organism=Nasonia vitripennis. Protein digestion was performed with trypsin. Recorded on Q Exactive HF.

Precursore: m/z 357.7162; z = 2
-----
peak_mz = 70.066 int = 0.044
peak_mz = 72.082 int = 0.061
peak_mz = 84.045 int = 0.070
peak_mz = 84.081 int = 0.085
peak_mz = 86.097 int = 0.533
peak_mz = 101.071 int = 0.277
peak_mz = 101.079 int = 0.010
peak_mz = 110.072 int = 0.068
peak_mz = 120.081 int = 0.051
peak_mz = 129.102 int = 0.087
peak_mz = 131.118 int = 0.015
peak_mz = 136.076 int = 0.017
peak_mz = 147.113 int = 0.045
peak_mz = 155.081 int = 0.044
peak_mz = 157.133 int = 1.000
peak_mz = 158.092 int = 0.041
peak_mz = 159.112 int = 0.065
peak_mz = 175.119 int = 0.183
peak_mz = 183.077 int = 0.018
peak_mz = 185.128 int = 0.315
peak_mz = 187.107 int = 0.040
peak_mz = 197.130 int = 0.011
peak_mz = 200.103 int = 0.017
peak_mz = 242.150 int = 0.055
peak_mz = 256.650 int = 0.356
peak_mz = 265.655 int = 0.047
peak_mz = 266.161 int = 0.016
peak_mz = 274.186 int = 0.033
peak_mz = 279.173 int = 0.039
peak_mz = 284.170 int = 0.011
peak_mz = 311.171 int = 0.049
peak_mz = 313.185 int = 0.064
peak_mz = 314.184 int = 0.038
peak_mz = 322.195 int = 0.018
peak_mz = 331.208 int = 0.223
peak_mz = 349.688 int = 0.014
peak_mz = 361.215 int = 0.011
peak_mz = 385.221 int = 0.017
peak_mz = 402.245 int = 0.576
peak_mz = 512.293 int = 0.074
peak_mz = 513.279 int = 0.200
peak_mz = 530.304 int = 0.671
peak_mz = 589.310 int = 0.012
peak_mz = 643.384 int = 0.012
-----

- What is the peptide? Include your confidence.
  1. ALQAGVR (confidence 99%)

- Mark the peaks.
  175.119,y1+
274.186,y2+
331.208,y3+
402.245,y4+
530.304,y5+
265.655,y5++
643.384,y6+
322.195,y6++
185.128,b2+
313.185,b3+
158.092,y1-NH3+
314.184,y3-NH3+
385.221,y4-NH3+
513.279,y5-NH3+
157.133,a2+
200.103,QA internal
242.150,LQ internal
72.082,imm. V
84.045,imm. Q-NH3
86.097,imm. L/I
101.071,imm. Q

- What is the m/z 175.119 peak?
  The peak at m/z 175.119 is the ion y1+, which here means the last residue (R), charge 1+.

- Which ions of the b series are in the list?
  b2 and b3.

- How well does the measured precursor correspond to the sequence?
  Computed m/z 357.7165, giving -0.8 ppm error.